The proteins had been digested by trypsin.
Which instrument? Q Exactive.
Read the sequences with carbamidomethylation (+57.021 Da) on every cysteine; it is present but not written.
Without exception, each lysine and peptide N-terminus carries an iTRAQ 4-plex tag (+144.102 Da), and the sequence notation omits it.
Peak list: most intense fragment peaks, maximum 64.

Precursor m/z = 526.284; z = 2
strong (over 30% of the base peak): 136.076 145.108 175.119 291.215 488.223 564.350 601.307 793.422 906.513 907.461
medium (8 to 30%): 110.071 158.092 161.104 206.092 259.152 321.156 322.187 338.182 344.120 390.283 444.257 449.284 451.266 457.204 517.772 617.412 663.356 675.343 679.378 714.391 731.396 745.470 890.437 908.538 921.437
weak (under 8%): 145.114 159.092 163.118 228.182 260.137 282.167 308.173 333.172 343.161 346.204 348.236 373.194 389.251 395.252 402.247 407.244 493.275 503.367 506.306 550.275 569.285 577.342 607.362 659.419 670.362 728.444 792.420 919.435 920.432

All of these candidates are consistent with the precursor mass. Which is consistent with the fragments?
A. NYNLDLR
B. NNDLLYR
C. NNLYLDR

Result: B, NNDLLYR.

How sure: 99%
Matched peaks: {"y1": 175.119, "y2": 338.182, "y3": 451.266, "y4": 564.350, "y5": 679.378, "y6": 793.422, "b1": 259.152, "b2": 373.194, "b3": 488.223, "b4": 601.307, "b5": 714.391, "y1-17": 158.092, "y2-17": 321.156, "p-17^2": 517.772, "internal NDL": 343.161, "Imm-Y": 136.076, "whole tag": 145.108}